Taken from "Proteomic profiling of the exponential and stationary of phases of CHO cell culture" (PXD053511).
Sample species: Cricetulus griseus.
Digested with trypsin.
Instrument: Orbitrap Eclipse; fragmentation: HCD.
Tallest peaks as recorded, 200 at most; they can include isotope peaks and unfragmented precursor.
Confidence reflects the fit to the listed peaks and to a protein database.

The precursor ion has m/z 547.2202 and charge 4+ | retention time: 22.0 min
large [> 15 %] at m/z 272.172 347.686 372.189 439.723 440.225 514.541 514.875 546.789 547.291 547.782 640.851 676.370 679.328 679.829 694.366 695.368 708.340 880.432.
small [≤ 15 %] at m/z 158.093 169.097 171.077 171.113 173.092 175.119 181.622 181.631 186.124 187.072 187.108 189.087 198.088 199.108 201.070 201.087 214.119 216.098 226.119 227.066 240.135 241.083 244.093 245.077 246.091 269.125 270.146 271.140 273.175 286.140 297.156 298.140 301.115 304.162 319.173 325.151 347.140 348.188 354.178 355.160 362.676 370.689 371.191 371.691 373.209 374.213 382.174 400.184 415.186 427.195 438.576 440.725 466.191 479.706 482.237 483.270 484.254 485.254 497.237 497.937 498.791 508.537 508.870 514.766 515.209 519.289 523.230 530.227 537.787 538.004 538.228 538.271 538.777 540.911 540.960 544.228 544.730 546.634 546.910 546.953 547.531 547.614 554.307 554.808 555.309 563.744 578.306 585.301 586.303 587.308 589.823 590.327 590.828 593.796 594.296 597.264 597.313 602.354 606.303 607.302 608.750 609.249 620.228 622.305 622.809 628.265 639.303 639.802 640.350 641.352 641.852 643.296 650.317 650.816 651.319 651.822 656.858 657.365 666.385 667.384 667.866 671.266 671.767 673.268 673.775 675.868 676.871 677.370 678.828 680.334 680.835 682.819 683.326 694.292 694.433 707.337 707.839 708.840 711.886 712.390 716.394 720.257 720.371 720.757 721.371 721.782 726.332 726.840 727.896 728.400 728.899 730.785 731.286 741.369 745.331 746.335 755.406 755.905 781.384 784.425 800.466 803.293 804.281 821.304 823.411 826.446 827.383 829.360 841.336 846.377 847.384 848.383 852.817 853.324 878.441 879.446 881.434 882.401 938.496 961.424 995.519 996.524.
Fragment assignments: 175.119 y1+ | 319.173 y3+ | 482.237 y4+ | 597.264 y5+ | 841.336 y7+ | 643.296 b5+ | 829.360 b7+ | 415.186 b7++ | 479.706 b8++ | 544.228 b9++ | 608.750 b10++ | 673.268 b11++ | 730.785 b12++ | 852.817 b14++ | 158.093 y1-NH3+ | 721.782 b12-H2O++ | 544.730 b9++ 13C | 609.249 b10++ 13C | 673.775 b11++ 13C | 731.286 b12++ 13C | 853.324 b14++ 13C
Possible identities:
1) RFSHDGEEEEEDEDYGSR	90%
Mods: none
Molecular formula: C88H124N26O40
Error: +2.2 ppm
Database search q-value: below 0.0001
From protein: Zinc finger CCCH domain-containing protein 14 (Zc3h14, A0A8C2M7M1)
Residues: 307-324
Precursor neutral mass: 2184.852 Da
Apparently also in the isolation window: GGVGEPGGGPGPR (2+), giving 214.119 b3+ | 271.140 b4+ | 272.172 y2+ | 400.184 b5+ | 483.270 y5+ | 497.237 b6+ | 597.313 y7+ | 694.366 y8+ | 823.411 y9+ | 880.432 y10+